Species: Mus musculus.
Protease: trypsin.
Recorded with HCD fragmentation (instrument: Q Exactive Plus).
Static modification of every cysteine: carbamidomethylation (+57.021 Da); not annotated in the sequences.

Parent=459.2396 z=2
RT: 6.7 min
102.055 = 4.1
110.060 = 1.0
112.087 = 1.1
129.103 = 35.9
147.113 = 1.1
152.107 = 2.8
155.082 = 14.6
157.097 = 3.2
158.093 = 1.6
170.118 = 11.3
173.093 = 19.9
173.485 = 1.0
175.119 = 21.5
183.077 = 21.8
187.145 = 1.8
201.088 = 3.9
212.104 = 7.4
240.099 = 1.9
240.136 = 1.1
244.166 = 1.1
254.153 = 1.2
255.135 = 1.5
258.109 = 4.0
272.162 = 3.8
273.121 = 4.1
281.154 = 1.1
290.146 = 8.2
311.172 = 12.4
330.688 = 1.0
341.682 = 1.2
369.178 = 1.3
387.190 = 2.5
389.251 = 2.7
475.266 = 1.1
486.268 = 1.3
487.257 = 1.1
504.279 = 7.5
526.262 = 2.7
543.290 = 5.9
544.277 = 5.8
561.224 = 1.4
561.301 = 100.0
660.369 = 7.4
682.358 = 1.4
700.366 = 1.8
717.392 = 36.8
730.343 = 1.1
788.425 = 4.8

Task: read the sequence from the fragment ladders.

The precursor's neutral mass is 916.465 Da, given m/z 459.2396 and charge 2+.

For the y series, read from the C-terminus and start from water plus a proton (19.018):
y1 175.119: +156.101 = R
y2 290.146: +115.027 = D
y ion 504.279: +214.133 = tentatively L/I + T, order unknown
y ion 561.301: +57.022 = G
y ion 660.369: +99.068 = V
y ion 717.392: +57.023 = G
y ion 788.425: +71.033 = A
Delta mass, final y ion to intact peptide (MH+): 129.05 = E

b ladder from the N-terminus, baseline proton = 1.007:
b2 201.088: +200.081 = tentatively A + E, order unknown
b3 258.109: +57.021 = G

Together the steps give EAGVG(214.133 Da)DR, with each open stretch written as its mass.

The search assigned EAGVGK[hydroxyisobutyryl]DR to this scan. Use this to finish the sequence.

214.133 = K[hydroxyisobutyryl] (calculated 214.132)
Peptide mass: 916.461 Da (calculated).

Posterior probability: 90%
Fragment annotation:
102.055  a1
112.087  imm. R-NH3
129.103  int GV-CO
157.097  int GV
158.093  y1-NH3
173.093  a2
175.119  y1
183.077  b2-H2O
201.088  b2
240.099  b3-H2O
244.166  int GK[hydroxyisobutyryl]-CO
258.109  b3
272.162  int GK[hydroxyisobutyryl]
273.121  y2-NH3
281.154  y4++
290.146  y2
330.688  y5++
387.190  int GK[hydroxyisobutyryl]D
486.268  y3-H2O
487.257  y3-NH3
504.279  y3
543.290  y4-H2O
544.277  y4-NH3
561.301  y4
660.369  y5
700.366  y6-NH3
717.392  y6
788.425  y7